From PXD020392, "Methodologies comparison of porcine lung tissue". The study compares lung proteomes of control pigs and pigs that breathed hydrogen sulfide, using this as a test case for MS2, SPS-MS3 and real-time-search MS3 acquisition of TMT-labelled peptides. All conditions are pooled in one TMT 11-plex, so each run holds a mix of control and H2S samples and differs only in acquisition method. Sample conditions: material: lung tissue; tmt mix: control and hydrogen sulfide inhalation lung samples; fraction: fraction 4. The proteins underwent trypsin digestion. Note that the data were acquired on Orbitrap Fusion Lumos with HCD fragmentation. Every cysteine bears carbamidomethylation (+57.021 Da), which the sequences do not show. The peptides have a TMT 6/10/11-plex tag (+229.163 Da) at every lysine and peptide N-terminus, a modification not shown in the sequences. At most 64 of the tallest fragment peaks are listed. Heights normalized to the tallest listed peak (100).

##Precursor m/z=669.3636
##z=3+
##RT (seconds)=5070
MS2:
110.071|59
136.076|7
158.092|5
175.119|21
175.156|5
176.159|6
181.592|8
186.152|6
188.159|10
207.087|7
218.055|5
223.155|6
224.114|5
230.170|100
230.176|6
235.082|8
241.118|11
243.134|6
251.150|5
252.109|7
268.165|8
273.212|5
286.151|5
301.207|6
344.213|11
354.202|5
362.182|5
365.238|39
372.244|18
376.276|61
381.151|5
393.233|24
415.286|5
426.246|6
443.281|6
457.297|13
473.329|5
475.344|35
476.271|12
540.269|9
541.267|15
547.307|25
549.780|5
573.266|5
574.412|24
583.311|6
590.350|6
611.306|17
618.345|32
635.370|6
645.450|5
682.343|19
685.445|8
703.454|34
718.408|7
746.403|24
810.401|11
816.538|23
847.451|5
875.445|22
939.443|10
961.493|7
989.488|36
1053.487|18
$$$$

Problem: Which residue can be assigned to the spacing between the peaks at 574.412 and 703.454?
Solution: The interval measures 129.042 and matches glutamate (E), residue mass 129.043.

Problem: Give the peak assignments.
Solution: 376.276 = y1, 475.344 = y2, 574.412 = y3, 703.454 = y4, 816.538 = y5, 393.233 = b1, 540.269 = b2, 611.306 = b3, 682.343 = b4, 810.401 = b5, 939.443 = b6, 1053.487 = b7, 685.445 = y4-H2O, 476.271 = b2-CH4SO, 547.307 = b3-CH4SO, 618.345 = b4-CH4SO, 746.403 = b5-CH4SO, 875.445 = b6-CH4SO, 989.488 = b7-CH4SO, 365.238 = a1, 583.311 = a3, 223.155 = int. HL-CO, 224.114 = int. NH-CO, 243.134 = int. LE, 251.150 = int. HL, 252.109 = int. NH, 381.151 = int. ENH, 110.071 = imm. H, 136.076 = imm. Y, 230.170 = cleaved tag

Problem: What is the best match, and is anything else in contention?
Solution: YM[+15.9949]AAQENHLEVVK (confidence 99%)

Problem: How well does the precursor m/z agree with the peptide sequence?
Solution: Compared with the calculated m/z (669.3642), the error amounts to -0.9 ppm.

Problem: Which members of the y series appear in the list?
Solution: y1, y2, y3, y4 and y5.